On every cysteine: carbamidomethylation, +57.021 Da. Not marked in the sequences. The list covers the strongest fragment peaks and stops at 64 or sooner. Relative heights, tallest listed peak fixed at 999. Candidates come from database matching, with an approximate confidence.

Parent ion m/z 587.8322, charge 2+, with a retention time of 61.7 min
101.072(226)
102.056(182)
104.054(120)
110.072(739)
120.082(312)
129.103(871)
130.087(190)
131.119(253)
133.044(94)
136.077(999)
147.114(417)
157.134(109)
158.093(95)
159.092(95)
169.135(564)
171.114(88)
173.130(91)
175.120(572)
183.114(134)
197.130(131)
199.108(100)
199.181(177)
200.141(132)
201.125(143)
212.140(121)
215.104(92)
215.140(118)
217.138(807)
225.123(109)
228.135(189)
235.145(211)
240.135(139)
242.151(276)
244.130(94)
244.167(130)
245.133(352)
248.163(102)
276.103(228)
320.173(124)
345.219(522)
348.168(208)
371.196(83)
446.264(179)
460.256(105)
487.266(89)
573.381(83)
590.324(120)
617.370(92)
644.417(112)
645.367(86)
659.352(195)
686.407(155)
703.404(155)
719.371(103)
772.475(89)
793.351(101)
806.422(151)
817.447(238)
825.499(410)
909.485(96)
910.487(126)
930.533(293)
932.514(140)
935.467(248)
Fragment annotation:
147.114 y1
248.163 y2
345.219 y3
446.264 y4
703.404 y7
817.447 y8
930.533 y9
245.133 b2
129.103 y1-H2O
130.087 y1-NH3
909.485 b9-H2O
217.138 a2
104.054 imm M
Top candidate: IMLNSGITPTK 0.99
Modified residues: none | Molecular formula: C51H91N13O16S | Theoretical neutral mass: 1173.6427 Da | Mass error: +6.0 ppm | Explained intensity: 31% | Bond coverage: 7 of 10 | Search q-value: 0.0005 | Protein match: Phospholipid-transporting ATPase (DNF1, A0A1D8PJN3) | Location: 447-457 | Taxon: Candida albicans | Precursor neutral mass: 1173.650 Da

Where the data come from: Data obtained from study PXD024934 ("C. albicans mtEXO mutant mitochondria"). The sample material stems from Candida albicans. Sample details: material: isolated mitochondria; extract: FASP trypsin digest. Cleavage enzyme: trypsin. Instrument: LTQ Orbitrap Elite; fragmentation: HCD.